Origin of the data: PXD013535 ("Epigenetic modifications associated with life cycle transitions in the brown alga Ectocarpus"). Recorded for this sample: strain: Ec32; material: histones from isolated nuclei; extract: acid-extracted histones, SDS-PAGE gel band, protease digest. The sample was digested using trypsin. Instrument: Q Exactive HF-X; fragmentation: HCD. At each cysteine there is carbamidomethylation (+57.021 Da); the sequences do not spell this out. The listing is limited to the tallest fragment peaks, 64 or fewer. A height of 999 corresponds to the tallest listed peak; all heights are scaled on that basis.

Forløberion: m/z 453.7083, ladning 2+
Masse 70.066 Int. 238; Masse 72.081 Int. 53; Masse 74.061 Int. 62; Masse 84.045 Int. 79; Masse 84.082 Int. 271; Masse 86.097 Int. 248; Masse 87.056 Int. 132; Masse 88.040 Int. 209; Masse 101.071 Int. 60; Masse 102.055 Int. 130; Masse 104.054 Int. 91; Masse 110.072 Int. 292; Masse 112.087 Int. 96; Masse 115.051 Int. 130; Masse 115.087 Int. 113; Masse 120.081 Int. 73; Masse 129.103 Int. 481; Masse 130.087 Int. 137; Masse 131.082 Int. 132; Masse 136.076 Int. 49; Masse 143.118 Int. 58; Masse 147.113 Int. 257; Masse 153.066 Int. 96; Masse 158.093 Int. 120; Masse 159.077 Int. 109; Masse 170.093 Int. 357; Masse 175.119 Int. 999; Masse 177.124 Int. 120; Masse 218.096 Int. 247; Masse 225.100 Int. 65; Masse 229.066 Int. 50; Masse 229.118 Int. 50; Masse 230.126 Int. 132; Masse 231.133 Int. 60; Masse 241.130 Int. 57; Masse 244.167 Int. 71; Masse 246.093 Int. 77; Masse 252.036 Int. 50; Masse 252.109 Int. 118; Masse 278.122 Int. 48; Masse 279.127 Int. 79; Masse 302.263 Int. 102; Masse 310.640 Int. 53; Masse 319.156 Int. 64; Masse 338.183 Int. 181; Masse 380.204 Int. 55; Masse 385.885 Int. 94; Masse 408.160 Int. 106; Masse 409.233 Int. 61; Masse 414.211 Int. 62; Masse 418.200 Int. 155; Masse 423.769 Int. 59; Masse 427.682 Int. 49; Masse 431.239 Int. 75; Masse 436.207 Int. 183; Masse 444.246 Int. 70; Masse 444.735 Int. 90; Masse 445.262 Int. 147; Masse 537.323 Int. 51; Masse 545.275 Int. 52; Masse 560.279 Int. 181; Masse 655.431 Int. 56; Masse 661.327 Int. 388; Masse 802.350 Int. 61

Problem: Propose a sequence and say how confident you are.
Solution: NMTEQQR
ID confidence: probable

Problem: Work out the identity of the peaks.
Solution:
175.12  y(1) +R
431.24  y(3) +QQ
560.28  y(4) +E
661.33  y(5) +T
246.09  b(2) +NM
158.09  y(1)-17
414.21  y(3)-17
229.07  b(2)-17
87.06  a(1)
218.10  a(2)
74.06  Imm-T
84.05  Imm-E-18
101.07  Imm-Q
102.06  Imm-E
104.05  Imm-M
112.09  Imm-R-17

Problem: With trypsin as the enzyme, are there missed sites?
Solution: Missed sites: 0.

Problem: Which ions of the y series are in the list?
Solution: y1, y3, y4 and y5.

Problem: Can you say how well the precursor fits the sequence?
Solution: The calculated value is m/z 453.7085, and the resulting error is -0.5 ppm.